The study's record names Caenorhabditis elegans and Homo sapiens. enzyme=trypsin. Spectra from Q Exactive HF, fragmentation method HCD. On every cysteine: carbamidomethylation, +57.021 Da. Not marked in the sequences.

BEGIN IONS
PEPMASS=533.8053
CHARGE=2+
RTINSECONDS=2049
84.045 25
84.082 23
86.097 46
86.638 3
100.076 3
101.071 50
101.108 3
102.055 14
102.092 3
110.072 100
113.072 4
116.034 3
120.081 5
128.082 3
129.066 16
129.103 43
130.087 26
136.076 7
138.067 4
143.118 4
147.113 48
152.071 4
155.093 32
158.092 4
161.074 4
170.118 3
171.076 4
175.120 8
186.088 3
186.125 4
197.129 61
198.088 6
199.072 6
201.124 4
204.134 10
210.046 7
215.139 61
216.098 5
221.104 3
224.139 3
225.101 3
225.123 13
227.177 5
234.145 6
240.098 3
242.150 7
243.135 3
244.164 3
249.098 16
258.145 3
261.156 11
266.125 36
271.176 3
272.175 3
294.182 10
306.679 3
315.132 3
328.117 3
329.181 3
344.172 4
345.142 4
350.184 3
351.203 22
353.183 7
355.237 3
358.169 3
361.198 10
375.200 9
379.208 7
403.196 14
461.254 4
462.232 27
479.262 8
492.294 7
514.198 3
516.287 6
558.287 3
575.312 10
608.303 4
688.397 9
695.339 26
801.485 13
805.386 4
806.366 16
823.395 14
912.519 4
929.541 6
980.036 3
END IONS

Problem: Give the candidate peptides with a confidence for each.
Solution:
  HQLLLSNGGK 99%

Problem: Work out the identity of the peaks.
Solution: 84.045 imm(Q-NH3); 84.082 imm(K-NH3); 86.097 imm(L/I); 101.071 imm(Q); 101.108 imm(K); 110.072 imm(H); 129.103 y1-H2O; 130.087 y1-NH3; 147.113 y1; 186.125 y2-H2O; 204.134 y2; 249.098 b2-NH3; 261.156 y3; 266.125 b2; 294.182 b5-H2O 2+; 355.237 int(QLL); 358.169 y4-NH3; 361.198 b3-H2O; 375.200 y4; 379.208 b3; 462.232 y5; 492.294 b4; 558.287 y6-NH3; 575.312 y6; 688.397 y7; 801.485 y8; 912.519 y9-NH3; 929.541 y9
Probable second peptide in the scan: EIQSEQGFK (2+), giving 243.135 b2; 351.203 y3; 479.262 y4; 608.303 y5; 695.339 y6; 823.395 y7